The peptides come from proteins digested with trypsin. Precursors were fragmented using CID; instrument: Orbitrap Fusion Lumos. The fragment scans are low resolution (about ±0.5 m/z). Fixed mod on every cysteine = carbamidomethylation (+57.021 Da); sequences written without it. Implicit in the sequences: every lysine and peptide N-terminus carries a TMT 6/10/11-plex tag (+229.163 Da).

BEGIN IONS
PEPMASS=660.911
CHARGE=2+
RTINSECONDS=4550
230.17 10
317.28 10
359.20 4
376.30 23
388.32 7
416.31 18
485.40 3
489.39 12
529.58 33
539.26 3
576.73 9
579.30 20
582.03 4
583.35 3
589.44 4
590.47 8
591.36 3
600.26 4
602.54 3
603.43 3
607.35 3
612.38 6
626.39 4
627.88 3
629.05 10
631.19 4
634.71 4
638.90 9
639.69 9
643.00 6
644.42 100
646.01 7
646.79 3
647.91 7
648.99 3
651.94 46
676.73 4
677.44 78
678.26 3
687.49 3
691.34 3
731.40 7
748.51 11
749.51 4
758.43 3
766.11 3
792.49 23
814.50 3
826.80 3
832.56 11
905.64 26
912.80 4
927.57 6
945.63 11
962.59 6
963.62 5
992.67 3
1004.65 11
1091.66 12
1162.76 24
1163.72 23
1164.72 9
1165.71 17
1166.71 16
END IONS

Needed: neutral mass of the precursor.
1319.807 Da [(m/z − 1.00728) × 2].

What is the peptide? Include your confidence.
SVLDSTLK
Confidence: near certain

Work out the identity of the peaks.
644.42 [b4], 677.44 [y4], 651.94 [precursor-H2O(2+)], 529.58 [b3], 905.64 [y6], 792.49 [y5], 376.30 [y1], 416.31 [b2], 489.39 [y2], 832.56 [b6], 1004.65 [y7], 945.63 [b7], 317.28 [b1], 590.47 [y3], 731.40 [b5], 388.32 [a2], 927.57 [b7-H2O], 359.20 [y1-NH3], 626.39 [b4-H2O], 678.26 [y4 iso1], 591.36 [y3 iso1], 814.50 [b6-H2O]

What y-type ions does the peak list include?
y1, y2, y3, y4, y5, y6 and y7.

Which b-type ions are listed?
b1, b2, b3, b4, b5, b6 and b7.